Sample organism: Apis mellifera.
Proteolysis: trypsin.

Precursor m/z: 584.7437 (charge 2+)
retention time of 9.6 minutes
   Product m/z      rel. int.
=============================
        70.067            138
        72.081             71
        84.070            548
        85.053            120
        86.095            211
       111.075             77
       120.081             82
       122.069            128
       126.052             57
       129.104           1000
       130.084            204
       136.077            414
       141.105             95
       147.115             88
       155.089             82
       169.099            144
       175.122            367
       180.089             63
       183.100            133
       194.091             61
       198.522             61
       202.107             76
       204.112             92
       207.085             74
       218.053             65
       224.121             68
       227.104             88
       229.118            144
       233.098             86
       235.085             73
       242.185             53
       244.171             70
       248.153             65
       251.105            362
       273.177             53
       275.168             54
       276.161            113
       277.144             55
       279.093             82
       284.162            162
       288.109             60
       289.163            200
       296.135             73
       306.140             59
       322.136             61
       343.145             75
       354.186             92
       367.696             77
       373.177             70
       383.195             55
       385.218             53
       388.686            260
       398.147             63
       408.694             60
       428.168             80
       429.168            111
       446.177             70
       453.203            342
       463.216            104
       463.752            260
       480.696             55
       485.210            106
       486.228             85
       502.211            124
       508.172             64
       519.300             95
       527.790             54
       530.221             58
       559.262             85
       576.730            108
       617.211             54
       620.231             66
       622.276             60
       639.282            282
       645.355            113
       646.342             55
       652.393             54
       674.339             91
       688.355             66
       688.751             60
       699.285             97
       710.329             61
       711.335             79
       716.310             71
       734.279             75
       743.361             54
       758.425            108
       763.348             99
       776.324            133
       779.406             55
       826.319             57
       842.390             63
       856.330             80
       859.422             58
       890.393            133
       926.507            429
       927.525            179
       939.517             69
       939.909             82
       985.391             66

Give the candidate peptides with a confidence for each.
DYNHWYDR
Certainty: confident, 99%
Could also be: none close

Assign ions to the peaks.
{"136.077": "immonium Y", "175.122": "y1", "251.105": "a2", "279.093": "b2", "388.686": "y5++", "453.203": "y3", "622.276": "y4-NH3", "639.282": "y4", "776.324": "y5", "890.393": "y6"}

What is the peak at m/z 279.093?
The ion b2 gives the peak at m/z 279.093; it corresponds to the first 2 residues (DY), charge 1+.